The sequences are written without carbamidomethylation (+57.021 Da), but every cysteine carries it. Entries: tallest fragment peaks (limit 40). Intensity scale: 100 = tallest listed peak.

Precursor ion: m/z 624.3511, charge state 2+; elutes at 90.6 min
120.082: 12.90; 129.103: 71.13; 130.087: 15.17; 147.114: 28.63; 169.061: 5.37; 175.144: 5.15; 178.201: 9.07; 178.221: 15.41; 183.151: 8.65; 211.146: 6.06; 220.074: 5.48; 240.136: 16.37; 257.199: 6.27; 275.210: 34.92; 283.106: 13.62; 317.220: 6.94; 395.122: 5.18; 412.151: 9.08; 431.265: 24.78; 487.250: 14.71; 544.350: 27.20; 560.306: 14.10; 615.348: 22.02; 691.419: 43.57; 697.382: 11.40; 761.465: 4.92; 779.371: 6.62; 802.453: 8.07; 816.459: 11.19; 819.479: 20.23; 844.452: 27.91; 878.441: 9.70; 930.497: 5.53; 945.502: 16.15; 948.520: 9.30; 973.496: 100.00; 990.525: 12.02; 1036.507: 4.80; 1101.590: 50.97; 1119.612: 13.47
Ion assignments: 973.496 = b8+ | 129.103 = y1-H2O+ | 1101.590 = b9+ | 275.210 = y2+ | 147.114 = y1+ | 844.452 = b7+ | 615.348 = precursor-H2O++ | 945.502 = a8+ | 130.087 = y1-NH3+ | 487.250 = b4+ | 120.082 = imm(F) | 697.382 = b6+ | 816.459 = a7+ | 183.151 = int(PL-CO) | 257.199 = y2-H2O+ | 211.146 = int(PL) | 761.465 = y6+
Match: CGLRPLFEKK - 0.99
Molecular formula: C56H94N16O14S
Error: +1.6 ppm
Precursor neutral mass: 1246.688 Da
Order taken from the database: C1-R4, P5-L6

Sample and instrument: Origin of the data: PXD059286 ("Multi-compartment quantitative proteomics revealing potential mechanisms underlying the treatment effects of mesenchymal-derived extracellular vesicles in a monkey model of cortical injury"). Derived from Macaca mulatta. Recorded for this sample: material: depleted plasma; health: cortical injury of primary motor cortex; time: 14 days after injury (before second infusion). Cleavage enzyme: trypsin. MS/MS on Orbitrap Fusion Lumos, fragmentation by HCD.